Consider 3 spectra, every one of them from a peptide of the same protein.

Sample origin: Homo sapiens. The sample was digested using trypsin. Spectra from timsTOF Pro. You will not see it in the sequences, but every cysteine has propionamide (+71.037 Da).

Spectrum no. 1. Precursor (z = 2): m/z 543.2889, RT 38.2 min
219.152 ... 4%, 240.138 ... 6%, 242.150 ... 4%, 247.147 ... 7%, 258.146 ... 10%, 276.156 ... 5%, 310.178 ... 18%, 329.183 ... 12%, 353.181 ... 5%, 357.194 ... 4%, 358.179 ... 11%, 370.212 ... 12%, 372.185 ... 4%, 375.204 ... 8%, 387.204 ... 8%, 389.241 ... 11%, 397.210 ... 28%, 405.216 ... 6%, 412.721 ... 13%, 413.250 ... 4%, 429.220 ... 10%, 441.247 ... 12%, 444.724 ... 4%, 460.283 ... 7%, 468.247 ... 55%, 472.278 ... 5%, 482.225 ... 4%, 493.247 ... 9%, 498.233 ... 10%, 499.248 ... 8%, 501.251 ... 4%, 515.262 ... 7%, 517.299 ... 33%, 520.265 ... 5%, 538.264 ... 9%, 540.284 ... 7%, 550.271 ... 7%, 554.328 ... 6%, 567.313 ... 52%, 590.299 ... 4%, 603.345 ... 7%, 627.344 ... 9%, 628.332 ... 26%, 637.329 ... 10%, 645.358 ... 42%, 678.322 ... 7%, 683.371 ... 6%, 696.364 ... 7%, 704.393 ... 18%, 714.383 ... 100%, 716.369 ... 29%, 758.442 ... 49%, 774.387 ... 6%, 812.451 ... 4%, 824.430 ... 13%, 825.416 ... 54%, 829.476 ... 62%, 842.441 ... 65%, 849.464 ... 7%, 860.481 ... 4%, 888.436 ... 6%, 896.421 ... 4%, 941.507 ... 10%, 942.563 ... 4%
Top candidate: GSVQFVASYK
Conf.: very high, 99%
Peak identities:
219.152 ... 4% ?, 240.138 ... 6% ?, 242.150 ... 4% ?, 247.147 ... 7% int. FV, 258.146 ... 10% int. VAS, 276.156 ... 5% ?, 310.178 ... 18% y2, 329.183 ... 12% ?, 353.181 ... 5% ?, 357.194 ... 4% ?, 358.179 ... 11% ?, 370.212 ... 12% ?, 372.185 ... 4% b4, 375.204 ... 8% int. VQF, 387.204 ... 8% ?, 389.241 ... 11% ?, 397.210 ... 28% y3, 405.216 ... 6% int. FVAS, 412.721 ... 13% y7-H2O(2+), 413.250 ... 4% ?, 429.220 ... 10% ?, 441.247 ... 12% ?, 444.724 ... 4% ?, 460.283 ... 7% ?, 468.247 ... 55% y4, 472.278 ... 5% ?, 482.225 ... 4% ?, 493.247 ... 9% ?, 498.233 ... 10% ?, 499.248 ... 8% ?, 501.251 ... 4% b5-H2O, 515.262 ... 7% ?, 517.299 ... 33% ?, 520.265 ... 5% ?, 538.264 ... 9% ?, 540.284 ... 7% ?, 550.271 ... 7% ?, 554.328 ... 6% ?, 567.313 ... 52% y5, 590.299 ... 4% ?, 603.345 ... 7% ?, 627.344 ... 9% ?, 628.332 ... 26% ?, 637.329 ... 10% ?, 645.358 ... 42% ?, 678.322 ... 7% ?, 683.371 ... 6% ?, 696.364 ... 7% y6-H2O, 704.393 ... 18% ?, 714.383 ... 100% y6, 716.369 ... 29% ?, 758.442 ... 49% ?, 774.387 ... 6% ?, 812.451 ... 4% ?, 824.430 ... 13% y7-H2O, 825.416 ... 54% y7-NH3, 829.476 ... 62% ?, 842.441 ... 65% y7, 849.464 ... 7% ?, 860.481 ... 4% ?, 888.436 ... 6% ?, 896.421 ... 4% ?, 941.507 ... 10% y8, 942.563 ... 4% ?

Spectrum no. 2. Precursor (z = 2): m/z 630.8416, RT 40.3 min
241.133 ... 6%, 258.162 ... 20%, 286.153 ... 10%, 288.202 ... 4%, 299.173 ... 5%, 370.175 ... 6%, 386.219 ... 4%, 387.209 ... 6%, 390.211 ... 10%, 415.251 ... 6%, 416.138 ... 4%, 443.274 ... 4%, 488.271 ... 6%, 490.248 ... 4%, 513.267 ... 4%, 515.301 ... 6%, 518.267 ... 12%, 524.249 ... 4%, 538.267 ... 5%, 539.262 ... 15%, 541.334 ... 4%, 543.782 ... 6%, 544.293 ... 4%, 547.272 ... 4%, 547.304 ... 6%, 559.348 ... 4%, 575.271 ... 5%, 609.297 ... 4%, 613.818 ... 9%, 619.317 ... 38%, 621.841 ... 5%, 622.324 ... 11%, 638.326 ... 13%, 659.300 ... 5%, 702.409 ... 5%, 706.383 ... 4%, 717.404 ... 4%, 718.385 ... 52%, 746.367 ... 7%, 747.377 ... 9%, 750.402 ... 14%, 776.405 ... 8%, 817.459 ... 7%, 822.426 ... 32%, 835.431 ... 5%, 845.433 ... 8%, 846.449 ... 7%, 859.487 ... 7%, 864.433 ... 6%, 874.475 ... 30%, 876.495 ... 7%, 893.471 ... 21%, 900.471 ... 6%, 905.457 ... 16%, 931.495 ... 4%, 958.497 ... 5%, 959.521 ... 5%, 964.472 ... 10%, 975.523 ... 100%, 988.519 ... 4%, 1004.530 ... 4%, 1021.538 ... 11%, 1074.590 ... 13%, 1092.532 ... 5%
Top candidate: WVTGVVTQGASR
Conf.: very high, 99%
Peak identities:
241.133 ... 6% ?, 258.162 ... 20% a2, 286.153 ... 10% b2, 288.202 ... 4% ?, 299.173 ... 5% ?, 370.175 ... 6% ?, 386.219 ... 4% ?, 387.209 ... 6% b3, 390.211 ... 10% y4, 415.251 ... 6% ?, 416.138 ... 4% ?, 443.274 ... 4% ?, 488.271 ... 6% y10(2+), 490.248 ... 4% ?, 513.267 ... 4% ?, 515.301 ... 6% ?, 518.267 ... 12% y5, 524.249 ... 4% ?, 538.267 ... 5% ?, 539.262 ... 15% ?, 541.334 ... 4% ?, 543.782 ... 6% ?, 544.293 ... 4% ?, 547.272 ... 4% ?, 547.304 ... 6% ?, 559.348 ... 4% ?, 575.271 ... 5% ?, 609.297 ... 4% ?, 613.818 ... 9% ?, 619.317 ... 38% y6, 621.841 ... 5% precursor-H2O(2+), 622.324 ... 11% precursor-NH3(2+), 638.326 ... 13% ?, 659.300 ... 5% ?, 702.409 ... 5% ?, 706.383 ... 4% ?, 717.404 ... 4% ?, 718.385 ... 52% y7, 746.367 ... 7% ?, 747.377 ... 9% ?, 750.402 ... 14% ?, 776.405 ... 8% ?, 817.459 ... 7% y8, 822.426 ... 32% ?, 835.431 ... 5% ?, 845.433 ... 8% ?, 846.449 ... 7% ?, 859.487 ... 7% ?, 864.433 ... 6% ?, 874.475 ... 30% y9, 876.495 ... 7% ?, 893.471 ... 21% ?, 900.471 ... 6% ?, 905.457 ... 16% ?, 931.495 ... 4% ?, 958.497 ... 5% y10-NH3, 959.521 ... 5% ?, 964.472 ... 10% ?, 975.523 ... 100% y10, 988.519 ... 4% ?, 1004.530 ... 4% ?, 1021.538 ... 11% ?, 1074.590 ... 13% y11, 1092.532 ... 5% ?

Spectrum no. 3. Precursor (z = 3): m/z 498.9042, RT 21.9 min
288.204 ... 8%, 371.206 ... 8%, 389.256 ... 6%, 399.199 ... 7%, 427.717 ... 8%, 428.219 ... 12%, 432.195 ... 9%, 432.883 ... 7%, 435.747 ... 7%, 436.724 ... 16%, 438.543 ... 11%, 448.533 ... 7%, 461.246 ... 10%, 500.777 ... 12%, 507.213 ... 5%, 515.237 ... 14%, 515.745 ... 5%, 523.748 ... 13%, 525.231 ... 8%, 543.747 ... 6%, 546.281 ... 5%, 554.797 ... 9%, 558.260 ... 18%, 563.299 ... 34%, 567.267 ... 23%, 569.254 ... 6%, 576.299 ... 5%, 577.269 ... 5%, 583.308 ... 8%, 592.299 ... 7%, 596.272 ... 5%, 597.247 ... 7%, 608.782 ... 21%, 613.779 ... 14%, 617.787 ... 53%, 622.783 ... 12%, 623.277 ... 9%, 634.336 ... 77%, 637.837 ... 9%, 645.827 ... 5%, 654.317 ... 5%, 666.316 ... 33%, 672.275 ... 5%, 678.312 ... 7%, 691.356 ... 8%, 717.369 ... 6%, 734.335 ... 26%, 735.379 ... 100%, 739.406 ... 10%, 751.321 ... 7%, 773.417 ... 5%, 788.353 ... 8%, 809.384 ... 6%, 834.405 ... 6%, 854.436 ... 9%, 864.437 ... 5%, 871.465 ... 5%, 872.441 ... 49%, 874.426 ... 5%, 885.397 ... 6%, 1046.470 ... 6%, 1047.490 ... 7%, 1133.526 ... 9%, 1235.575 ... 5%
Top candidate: YPTSCHTACTLR
Conf.: very high, 99%
Peak identities:
288.204 ... 8% y2, 371.206 ... 8% ?, 389.256 ... 6% y3, 399.199 ... 7% ?, 427.717 ... 8% y7-H2O(2+), 428.219 ... 12% y7-NH3(2+), 432.195 ... 9% ?, 432.883 ... 7% ?, 435.747 ... 7% ?, 436.724 ... 16% y7(2+), 438.543 ... 11% ?, 448.533 ... 7% ?, 461.246 ... 10% ?, 500.777 ... 12% ?, 507.213 ... 5% ?, 515.237 ... 14% y8-NH3(2+), 515.745 ... 5% ?, 523.748 ... 13% y8(2+), 525.231 ... 8% ?, 543.747 ... 6% ?, 546.281 ... 5% y4-NH3, 554.797 ... 9% ?, 558.260 ... 18% y9-H2O(2+), 563.299 ... 34% y4, 567.267 ... 23% y9(2+), 569.254 ... 6% ?, 576.299 ... 5% ?, 577.269 ... 5% ?, 583.308 ... 8% ?, 592.299 ... 7% ?, 596.272 ... 5% ?, 597.247 ... 7% int. PTSCH, 608.782 ... 21% y10-H2O(2+), 613.779 ... 14% ?, 617.787 ... 53% y10(2+), 622.783 ... 12% ?, 623.277 ... 9% ?, 634.336 ... 77% y5, 637.837 ... 9% ?, 645.827 ... 5% ?, 654.317 ... 5% ?, 666.316 ... 33% y11(2+), 672.275 ... 5% ?, 678.312 ... 7% ?, 691.356 ... 8% ?, 717.369 ... 6% y6-H2O, 734.335 ... 26% ?, 735.379 ... 100% y6, 739.406 ... 10% ?, 751.321 ... 7% ?, 773.417 ... 5% ?, 788.353 ... 8% ?, 809.384 ... 6% ?, 834.405 ... 6% ?, 854.436 ... 9% y7-H2O, 864.437 ... 5% ?, 871.465 ... 5% ?, 872.441 ... 49% y7, 874.426 ... 5% ?, 885.397 ... 6% ?, 1046.470 ... 6% y8, 1047.490 ... 7% ?, 1133.526 ... 9% y9, 1235.575 ... 5% ?

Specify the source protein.
Lactadherin (MFGE8, Q08431).

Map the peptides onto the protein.
WVTGVVTQGASR (137-148), YPTSCHTACTLR (208-219), GSVQFVASYK (311-320).

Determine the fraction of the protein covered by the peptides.
They cover 9% of the protein, 34 of its 387 residues.